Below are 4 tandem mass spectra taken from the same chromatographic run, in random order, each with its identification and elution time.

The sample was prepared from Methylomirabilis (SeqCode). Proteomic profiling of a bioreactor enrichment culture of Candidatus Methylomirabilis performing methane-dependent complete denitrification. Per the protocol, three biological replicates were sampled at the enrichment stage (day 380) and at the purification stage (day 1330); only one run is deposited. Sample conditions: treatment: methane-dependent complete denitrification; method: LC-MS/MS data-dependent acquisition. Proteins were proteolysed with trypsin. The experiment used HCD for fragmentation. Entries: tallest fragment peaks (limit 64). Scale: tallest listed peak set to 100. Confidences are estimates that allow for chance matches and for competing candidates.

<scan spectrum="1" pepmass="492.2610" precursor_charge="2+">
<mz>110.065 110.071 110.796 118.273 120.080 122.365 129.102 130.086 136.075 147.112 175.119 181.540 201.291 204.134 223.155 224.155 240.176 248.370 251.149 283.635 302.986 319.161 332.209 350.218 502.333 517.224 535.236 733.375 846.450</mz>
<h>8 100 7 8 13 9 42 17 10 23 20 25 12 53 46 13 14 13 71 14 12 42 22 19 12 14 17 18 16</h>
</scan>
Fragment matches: y1 147.112, y2 204.134, y3 319.161, y5 535.236, y7 733.375, y8 846.450, b2 251.149, b3 350.218, y1-H2O 129.102, y1-NH3 130.086, y5-H2O 517.224, b3-H2O 332.209, a2 223.155, imm(H) 110.071
Match: HLVVTDN[Deamidated]GK
Estimated confidence: confident
Recorded at 20.3 min

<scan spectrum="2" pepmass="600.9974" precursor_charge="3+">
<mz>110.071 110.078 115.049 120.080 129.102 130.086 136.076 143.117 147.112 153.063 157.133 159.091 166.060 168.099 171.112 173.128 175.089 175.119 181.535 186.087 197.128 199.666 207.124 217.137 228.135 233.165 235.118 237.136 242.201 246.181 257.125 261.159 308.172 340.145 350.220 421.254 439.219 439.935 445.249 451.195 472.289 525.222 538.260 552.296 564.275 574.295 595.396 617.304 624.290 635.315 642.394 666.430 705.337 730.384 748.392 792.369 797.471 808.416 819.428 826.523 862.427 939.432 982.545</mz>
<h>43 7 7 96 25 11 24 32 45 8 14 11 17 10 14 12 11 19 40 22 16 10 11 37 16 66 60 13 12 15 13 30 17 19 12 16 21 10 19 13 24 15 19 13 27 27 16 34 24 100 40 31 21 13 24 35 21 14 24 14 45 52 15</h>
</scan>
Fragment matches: y1 147.112, y2 246.181, y5 595.396, y6 666.430, y7 797.471, y9 982.545, b2 235.118, b4 451.195, b5 564.275, b6 635.315, b7 748.392, b8 819.428, y1-H2O 129.102, y1-NH3 130.086, b6-H2O 617.304, b7-H2O 730.384, a2 207.124, a3 308.172, internal ANA 257.125, internal MAH 340.145, internal HVI 350.220, internal AHVI 421.254, imm(H) 110.071
Match: PHTDLAIANAMAHVIVK
Estimated confidence: confident
Recorded at 48.5 min

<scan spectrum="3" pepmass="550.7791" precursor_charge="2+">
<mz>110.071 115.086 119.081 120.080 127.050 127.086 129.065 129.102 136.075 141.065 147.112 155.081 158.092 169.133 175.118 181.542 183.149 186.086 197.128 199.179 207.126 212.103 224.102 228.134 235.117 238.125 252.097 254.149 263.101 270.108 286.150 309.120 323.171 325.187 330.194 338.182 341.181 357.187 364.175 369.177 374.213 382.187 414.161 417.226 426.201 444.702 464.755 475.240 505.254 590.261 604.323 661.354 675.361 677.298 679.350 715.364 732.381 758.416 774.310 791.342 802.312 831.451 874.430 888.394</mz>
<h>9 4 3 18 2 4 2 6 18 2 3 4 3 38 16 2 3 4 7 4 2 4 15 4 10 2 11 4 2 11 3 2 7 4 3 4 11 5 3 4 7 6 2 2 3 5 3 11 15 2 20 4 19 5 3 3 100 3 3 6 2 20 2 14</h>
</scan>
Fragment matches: y1 175.118, y3 374.213, y4 505.254, y5 604.323, y6 675.361, y6++ 338.182, y7 732.381, y8 831.451, y9++ 464.755, b3 270.108, b4 369.177, b5 426.201, y1-NH3 158.092, y2-NH3 286.150, y3-NH3 357.187, b3-H2O 252.097, a4 341.181, internal GP-CO 127.086, internal GA 129.065, internal GP 155.081, internal PV-CO 169.133, internal PV 197.128, internal VGA 228.134, internal GPV 254.149, internal PVGA 325.187
Match: N[Deamidated]GPVGAVMAQR
Estimated confidence: confident
Recorded at 31.3 min

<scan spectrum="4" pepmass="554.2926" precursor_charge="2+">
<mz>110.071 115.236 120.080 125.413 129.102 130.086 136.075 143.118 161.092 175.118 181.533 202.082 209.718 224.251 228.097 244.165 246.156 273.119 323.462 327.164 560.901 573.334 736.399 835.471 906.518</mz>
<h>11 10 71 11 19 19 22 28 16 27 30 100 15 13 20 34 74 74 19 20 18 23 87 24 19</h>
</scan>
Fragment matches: y1 175.118, y2 246.156, y5 573.334, y6 736.399, y7 835.471, b2 202.082, b3 273.119, imm(Y) 136.075
Match: SNAVYVIDAR
Estimated confidence: confident
Recorded at 31.8 min